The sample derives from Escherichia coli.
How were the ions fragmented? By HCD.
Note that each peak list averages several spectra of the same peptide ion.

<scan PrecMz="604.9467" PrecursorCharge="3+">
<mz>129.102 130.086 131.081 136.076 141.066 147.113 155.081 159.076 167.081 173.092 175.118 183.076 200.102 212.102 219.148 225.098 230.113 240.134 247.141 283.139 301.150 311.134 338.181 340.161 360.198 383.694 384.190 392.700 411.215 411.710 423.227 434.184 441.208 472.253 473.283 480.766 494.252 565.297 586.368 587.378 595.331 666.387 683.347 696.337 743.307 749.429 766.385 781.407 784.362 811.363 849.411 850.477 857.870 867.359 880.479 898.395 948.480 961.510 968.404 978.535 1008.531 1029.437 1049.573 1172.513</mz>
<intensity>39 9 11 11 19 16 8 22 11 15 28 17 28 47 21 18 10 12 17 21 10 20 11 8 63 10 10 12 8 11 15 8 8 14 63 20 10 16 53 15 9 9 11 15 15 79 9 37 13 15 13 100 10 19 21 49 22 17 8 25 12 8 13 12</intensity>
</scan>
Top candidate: [Carbamidomethyl]-AKQSPNTMSDMAAFEK - 0.75 / AK[Carbamidomethyl]QSPNTMSDMAAFEK - 0.25
The site of the modification is ambiguous.
Source protein: Cytochrome bo(3) ubiquinol oxidase subunit 2 (cyoA, P0ABJ1); Position in protein: 238-253; Organism: Escherichia coli
Annotation, taking the likeliest candidate:
147.113	y(1)
423.227	y(3)
565.297	y(5)
696.337	y(6)
811.363	y(7)
898.395	y(8)
1029.437	y(9)
472.253	b(4)
683.347	b(6)
392.700	b(7)++
129.102	y(1)-H2O
130.086	y(1)-NH3
340.161	y(6)-NH3++
240.134	b(2)-NH3
766.385	b(7)-H2O
383.694	b(7)-H2O++
384.190	b(7)-NH3++